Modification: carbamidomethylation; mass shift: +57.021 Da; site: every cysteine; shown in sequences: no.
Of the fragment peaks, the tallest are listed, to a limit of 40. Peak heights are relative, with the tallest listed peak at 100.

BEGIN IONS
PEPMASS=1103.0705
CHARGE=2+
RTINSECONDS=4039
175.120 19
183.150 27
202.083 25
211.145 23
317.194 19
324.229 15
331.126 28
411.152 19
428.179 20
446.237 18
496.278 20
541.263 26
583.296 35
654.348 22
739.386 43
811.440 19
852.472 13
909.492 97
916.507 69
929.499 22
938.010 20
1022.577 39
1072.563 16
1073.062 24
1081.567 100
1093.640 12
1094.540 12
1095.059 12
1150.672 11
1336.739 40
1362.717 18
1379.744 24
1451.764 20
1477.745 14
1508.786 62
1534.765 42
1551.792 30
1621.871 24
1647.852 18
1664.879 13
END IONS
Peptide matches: none found
Precursor neutral mass: 2204.126 Da

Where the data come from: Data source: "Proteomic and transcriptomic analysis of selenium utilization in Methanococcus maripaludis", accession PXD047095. Origin (species): Methanococcus maripaludis. Sample details: strain: JJ (DSM 2067); genome: CP026606; material: cells; medium: McSe medium. The protein sample was treated with trypsin for digestion. Acquisition: HCD on Q Exactive.